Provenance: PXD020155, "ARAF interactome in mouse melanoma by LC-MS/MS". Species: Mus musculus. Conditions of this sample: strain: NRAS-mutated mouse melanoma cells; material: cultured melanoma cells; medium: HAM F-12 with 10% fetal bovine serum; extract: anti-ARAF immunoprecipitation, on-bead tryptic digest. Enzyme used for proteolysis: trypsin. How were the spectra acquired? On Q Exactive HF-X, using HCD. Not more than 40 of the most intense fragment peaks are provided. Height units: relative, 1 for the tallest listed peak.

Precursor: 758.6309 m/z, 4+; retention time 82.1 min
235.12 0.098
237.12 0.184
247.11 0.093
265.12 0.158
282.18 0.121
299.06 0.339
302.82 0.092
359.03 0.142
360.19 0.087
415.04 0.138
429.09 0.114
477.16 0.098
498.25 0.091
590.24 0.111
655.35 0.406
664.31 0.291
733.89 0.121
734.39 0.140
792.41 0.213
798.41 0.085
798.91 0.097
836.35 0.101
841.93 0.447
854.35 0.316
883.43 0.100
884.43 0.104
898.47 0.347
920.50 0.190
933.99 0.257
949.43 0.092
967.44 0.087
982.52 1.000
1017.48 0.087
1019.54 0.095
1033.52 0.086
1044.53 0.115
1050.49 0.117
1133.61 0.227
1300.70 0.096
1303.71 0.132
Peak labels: int PH (235.12) | a2 (237.12) | b2-H2O (247.11) | b2 (265.12) | int PAL (282.18) | b3-H2O (360.19) | int TMED (477.16) | int PALSE (498.25) | y17 3+ (655.35) | y5 (664.31) | y12 2+ (733.89) | y12 2+ M+1 (734.39) | y6 (792.41) | y13 2+ (798.41) | y13 2+ M+1 (798.91) | b7-H2O (836.35) | y14 2+ (841.93) | b7 (854.35) | y15 2+ (898.47) | y7 (920.50) | y16 2+ (933.99) | b8-H2O (949.43) | b8 (967.44) | y17 2+ (982.52) | b9-H2O (1050.49) | y9 (1133.61) | y11 (1303.71)
Rank 1: YTLTMEDLTPALSEYGINVKKPHYFT
Est. probability: 0.99
PTMs: none | Molecular formula: C140H211N31O42S | Protein match: Transcription initiation factor TFIID subunit 10 (Taf10, Q8K0H5) | Measured neutral mass: 3030.494 Da | Order not fixed by the main ion series: Y1-T2, L3-D7, G16-I17, N18-V19, P22-T26